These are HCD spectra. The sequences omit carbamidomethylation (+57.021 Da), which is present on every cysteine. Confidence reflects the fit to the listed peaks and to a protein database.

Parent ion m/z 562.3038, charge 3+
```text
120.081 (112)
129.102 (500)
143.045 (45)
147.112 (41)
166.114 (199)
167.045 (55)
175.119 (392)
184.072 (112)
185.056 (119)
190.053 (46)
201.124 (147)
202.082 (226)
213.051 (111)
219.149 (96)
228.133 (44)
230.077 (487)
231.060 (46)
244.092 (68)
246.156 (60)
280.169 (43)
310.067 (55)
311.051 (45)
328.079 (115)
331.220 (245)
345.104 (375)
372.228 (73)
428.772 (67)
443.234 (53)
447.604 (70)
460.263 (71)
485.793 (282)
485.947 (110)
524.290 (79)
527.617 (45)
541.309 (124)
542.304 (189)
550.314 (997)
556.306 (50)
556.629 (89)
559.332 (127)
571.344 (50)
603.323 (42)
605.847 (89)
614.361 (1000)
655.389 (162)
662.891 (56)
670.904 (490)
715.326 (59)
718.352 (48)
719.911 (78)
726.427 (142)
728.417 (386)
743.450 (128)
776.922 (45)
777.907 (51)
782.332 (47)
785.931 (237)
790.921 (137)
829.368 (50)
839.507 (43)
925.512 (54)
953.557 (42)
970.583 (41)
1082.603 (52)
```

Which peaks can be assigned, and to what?
614.361 [y10(2+)], 550.314 [y9(2+)], 670.904 [y11(2+)], 230.077 [b2], 175.119 [y1], 728.417 [y12(2+)], 345.104 [b3], 485.793 [y8(2+)], 331.220 [y2], 785.931 [y13(2+)], 202.082 [a2], 166.114 [y2(2+)], 542.304 [y4-NH3], 655.389 [y5-NH3], 726.427 [y6-NH3], 743.450 [y6], 559.332 [y4], 541.309 [y9-H2O(2+)], 328.079 [b3-NH3], 213.051 [b2-NH3], 485.947 [y12(3+)], 605.847 [y10-NH3(2+)], 556.629 [precursor-NH3(3+)], 524.290 [y13(3+)], 719.911 [y12-NH3(2+)], 372.228 [y6(2+)], 460.263 [y3], 447.604 [y11(3+)], 244.092 [internal EN], 428.772 [y7(2+)], 715.326 [b6], 443.234 [y3-NH3], 1082.603 [y9-NH3], 829.368 [b7], 556.306 [precursor-H2O(3+)], 231.060 [internal DD], 776.922 [y13-H2O(2+)], 228.133 [internal NI], 280.169 [y4(2+)], 839.507 [y7-NH3], 953.557 [y8-NH3], 970.583 [y8]

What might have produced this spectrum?
NDDLKENIAIVERR (99%)